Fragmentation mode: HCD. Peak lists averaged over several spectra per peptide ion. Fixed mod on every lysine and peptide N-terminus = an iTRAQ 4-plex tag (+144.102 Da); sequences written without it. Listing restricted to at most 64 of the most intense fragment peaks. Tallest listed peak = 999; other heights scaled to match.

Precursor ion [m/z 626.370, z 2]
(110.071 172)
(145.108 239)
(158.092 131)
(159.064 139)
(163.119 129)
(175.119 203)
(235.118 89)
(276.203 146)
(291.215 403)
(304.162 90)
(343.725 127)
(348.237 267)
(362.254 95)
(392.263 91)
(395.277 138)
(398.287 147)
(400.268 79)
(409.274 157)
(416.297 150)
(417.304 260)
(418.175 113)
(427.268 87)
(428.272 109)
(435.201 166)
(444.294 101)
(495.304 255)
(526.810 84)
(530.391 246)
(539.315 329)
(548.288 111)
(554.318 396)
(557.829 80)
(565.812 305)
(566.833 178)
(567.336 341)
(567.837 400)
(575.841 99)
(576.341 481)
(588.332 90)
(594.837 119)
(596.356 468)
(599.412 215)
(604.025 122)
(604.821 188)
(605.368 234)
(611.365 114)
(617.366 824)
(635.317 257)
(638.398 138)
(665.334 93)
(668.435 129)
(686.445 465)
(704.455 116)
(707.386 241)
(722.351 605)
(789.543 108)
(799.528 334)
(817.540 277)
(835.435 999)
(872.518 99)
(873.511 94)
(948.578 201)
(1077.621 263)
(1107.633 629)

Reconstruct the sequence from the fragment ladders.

Neutral precursor mass: 1250.725 Da, from m/z 626.370 at charge 2+.

y-ion ladder, read starting at the C-terminus, from H2O plus a proton (19.018):
y1 175.119: +156.101 = R
y2 304.162: +129.043 = E
y3 435.201: +131.039 = M
y4 548.288: +113.087 = L/I
y5 635.317: +87.029 = S
y6 722.351: +87.034 = S
y7 835.435: +113.084 = L/I
From: last y ion; to: whole peptide (MH+); difference: 416.30 = K(+144.10) with the terminal +144.10

The b ions, taken from the N-terminus, build up from a proton (1.007):
b1 417.304: +416.297 = K(+144.10) with the terminal +144.10
b2 530.391: +113.087 = L/I
b4 704.455: +174.064 = a gap, perhaps A + C, or S + S
b5 817.540: +113.085 = L/I
b6 948.578: +131.038 = M
b7 1077.621: +129.043 = E
Step from the final b ion to the whole peptide (MH+ - H2O): 156.10 = R

The matched sequence, KLSSIMER, has a theoretical mass of 1250.726 Da. The ladders do not distinguish L from I.

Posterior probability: 99%
Explained peaks: 835.435 [y7], 617.366 [prec-H2O++], 722.351 [y6], 686.445 [b4-H2O], 799.528 [b5-H2O], 539.315 [b7++], 817.540 [b5], 1077.621 [b7], 417.304 [b1], 635.317 [y5], 530.391 [b2], 145.108 [whole tag], 599.412 [b3-H2O], 175.119 [y1], 948.578 [b6], 435.201 [y3], 409.274 [b5++], 158.092 [y1-NH3], 343.725 [b4-H2O++], 704.455 [b4], 418.175 [y3-NH3], 548.288 [y4], 789.543 [a5], 304.162 [y2], 400.268 [b5-H2O++]